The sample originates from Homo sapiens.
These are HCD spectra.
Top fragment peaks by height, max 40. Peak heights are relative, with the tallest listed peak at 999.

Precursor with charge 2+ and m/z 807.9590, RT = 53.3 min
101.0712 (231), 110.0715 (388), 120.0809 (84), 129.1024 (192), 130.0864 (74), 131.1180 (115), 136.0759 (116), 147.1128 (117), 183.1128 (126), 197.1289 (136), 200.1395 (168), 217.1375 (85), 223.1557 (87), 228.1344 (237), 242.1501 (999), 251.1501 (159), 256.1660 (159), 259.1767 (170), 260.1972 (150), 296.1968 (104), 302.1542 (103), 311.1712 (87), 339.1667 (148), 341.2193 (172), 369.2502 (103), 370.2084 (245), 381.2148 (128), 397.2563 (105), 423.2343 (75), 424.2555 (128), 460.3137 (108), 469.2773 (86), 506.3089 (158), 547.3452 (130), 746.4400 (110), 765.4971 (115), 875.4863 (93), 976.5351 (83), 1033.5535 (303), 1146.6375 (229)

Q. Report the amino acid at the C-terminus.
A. The residue is lysine (K).

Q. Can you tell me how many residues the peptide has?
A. Residues: 16.

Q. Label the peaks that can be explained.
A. 147.1128 y1 +K, 260.1972 y2 +L, 460.3137 y4 +SL, 547.3452 y5 +S, 746.4400 y7 +AQ, 875.4863 y8 +E, 976.5351 y9 +T, 1033.5535 y10 +G, 1146.6375 y11 +L, 242.1501 b3 +GAL, 370.2084 b4 +Q, 469.2773 b5 +V, 129.1024 y1-H2O, 130.0864 y1-NH3, 101.0712 a2, 200.1395 internal QV-CO, 228.1344 internal QV, 341.2193 internal LQV

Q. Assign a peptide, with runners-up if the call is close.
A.
#1 GALQVLGTEAQSSLLK, 0.99

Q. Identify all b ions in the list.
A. b3, b4 and b5.

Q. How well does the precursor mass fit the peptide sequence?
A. We calculate m/z 807.9567, so the error is +2.9 ppm.

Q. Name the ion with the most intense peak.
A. m/z 242.1501 is identified as b3, representing the first 3 residues (GAL), charge 1+.

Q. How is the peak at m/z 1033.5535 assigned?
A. m/z 1033.5535 = y10; the last 10 residues (GTEAQSSLLK), charge 1+.